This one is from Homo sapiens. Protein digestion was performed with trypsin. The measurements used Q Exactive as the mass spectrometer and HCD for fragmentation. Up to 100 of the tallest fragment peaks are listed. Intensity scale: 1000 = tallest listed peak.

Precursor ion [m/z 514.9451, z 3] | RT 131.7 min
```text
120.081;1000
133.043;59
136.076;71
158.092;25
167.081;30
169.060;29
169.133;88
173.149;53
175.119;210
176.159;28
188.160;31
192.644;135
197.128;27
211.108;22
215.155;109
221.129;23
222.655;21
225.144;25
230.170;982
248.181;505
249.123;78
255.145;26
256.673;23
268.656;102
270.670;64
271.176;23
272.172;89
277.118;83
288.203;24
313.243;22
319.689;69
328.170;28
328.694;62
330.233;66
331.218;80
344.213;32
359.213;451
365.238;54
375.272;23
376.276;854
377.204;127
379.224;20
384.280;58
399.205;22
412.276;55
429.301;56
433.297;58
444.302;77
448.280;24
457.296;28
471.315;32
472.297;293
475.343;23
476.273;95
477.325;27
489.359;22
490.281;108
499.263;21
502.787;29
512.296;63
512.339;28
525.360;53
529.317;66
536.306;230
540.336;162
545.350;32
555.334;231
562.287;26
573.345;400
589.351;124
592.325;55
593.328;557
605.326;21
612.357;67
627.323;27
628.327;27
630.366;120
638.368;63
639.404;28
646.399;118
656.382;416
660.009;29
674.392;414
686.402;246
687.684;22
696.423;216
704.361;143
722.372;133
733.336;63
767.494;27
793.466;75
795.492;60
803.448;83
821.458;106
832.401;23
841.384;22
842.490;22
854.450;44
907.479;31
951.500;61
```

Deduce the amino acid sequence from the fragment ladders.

Precursor record: m/z 514.9451 | charge 3+ | neutral mass 1541.813 Da.

Reading the y ions from the C-terminus, with water plus a proton (19.018) as the start:
y1 376.276: +357.258 = K(+229.16)
y2 536.306: +160.030 = C(+57.02)
y3 593.328: +57.022 = G
y4 722.372: +129.044 = E
From the final y ion to the whole peptide (MH+): 820.45 = an unread stretch

The b series is read from the N-terminus and starts from a proton (1.007):
b1 359.213: +358.206 = E with the terminal +229.16
b2 472.297: +113.084 = L/I
b3 573.345: +101.048 = T
b4 674.392: +101.047 = T
b5 821.458: +147.066 = F

For the matched peptide, (tmt)-EITTFEGC(cam)K(tmt), the calculated mass is 1541.817 Da. The steps do not tell L from I, so the letters chosen there are not shown by the ladders.

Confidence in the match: 99%
Peak assignments: y1+ (376.276); y2+ (536.306); y2++ (268.656); y3+ (593.328); y4+ (722.372); b1+ (359.213); b2+ (472.297); b3+ (573.345); b4+ (674.392); b5+ (821.458); y4-H2O+ (704.361); b3-H2O+ (555.334); b4-H2O+ (656.382); b5-H2O+ (803.448); a1+ (331.218); a2+ (444.302); a3+ (545.350); a4+ (646.399); a5+ (793.466); internal TF-CO (221.129); internal TF (249.123); internal FE (277.118); Imm-F (120.081); Imm-C(cam) (133.043); intact tag (230.170)